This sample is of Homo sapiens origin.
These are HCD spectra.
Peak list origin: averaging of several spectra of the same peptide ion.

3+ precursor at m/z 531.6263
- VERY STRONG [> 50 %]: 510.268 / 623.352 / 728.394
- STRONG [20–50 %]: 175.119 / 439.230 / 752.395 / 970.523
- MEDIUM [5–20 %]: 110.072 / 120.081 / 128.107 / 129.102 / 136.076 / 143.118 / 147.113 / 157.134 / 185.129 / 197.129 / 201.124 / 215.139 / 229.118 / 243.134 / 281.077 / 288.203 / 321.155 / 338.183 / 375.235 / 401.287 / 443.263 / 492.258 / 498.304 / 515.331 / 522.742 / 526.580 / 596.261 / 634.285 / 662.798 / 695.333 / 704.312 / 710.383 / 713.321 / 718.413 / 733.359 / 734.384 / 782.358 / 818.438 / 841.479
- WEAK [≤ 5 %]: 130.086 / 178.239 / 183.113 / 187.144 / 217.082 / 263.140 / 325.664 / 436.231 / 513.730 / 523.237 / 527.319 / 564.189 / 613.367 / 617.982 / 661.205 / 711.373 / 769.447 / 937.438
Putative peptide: NSKLGLDIEIATYR
Conf.: 0.99
Modified residues: none; Explained intensity: 64%; Bond coverage: 9 of 13; Stretches of unproven order: N1-L4, G5-L6
Peak labels: 136.076 (imm Y), 157.134 (int. IA-CO), 175.119 (y1+), 185.129 (int. IA), 201.124 (int. LD-CO), 215.139 (int. IE-CO), 229.118 (int. LD), 243.134 (int. IE), 321.155 (y2-NH3+), 338.183 (y2+), 439.230 (y3+), 443.263 (b4+), 492.258 (y4-H2O+), 510.268 (y4+), 613.367 (b6+), 623.352 (y5+), 710.383 (b7-H2O+), 711.373 (b7-NH3+), 728.394 (b7+), 734.384 (y6-H2O+), 752.395 (y6+), 841.479 (b8+), 970.523 (b9+)